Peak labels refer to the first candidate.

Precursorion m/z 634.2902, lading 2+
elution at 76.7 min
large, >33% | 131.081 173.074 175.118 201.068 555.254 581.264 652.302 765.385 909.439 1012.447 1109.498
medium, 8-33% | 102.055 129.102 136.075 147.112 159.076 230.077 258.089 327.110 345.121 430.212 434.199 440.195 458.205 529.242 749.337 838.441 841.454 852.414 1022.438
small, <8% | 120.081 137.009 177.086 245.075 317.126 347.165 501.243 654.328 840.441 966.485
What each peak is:
* 175.12 = y1 +R
* 347.17 = y3 +GD
* 434.20 = y4 +S
* 581.26 = y5 +F
* 652.30 = y6 +A
* 765.39 = y7 +L
* 852.41 = y8 +S
* 909.44 = y9 +G
* 1012.45 = y10 +C
* 1109.50 = y11 +P
* 555.25 = y11^2
* 159.08 = b2 +SA
* 131.08 = a2
* 173.07 = int PC-CO
* 201.07 = int PC
* 258.09 = int PCG
* 345.12 = int PCGS
* 458.21 = int PCGSL
* 529.24 = int PCGSLA
* 120.08 = imm F
Ranked matches:
#1 SAPCGSLAFSGDR: 99%
Molecular formula: C52H82N16O19S
Precursor error: -0.3 ppm
Explained intensity: 79%
Bonds covered: 10 of 12
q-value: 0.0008
Observed mass: 1266.566 Da
Residues the ladder does not order: S1-A2, G11-D12

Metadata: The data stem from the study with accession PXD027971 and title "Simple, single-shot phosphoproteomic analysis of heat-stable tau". Species listed for the study: Macaca mulatta and Rattus norvegicus. Sample conditions: material: dorsolateral prefrontal cortex; time: 25.3 years of age; age group: aged; extract: heat-stable fraction, total lysate (unenriched). The protein sample was treated with trypsin for digestion. Acquired on Q Exactive.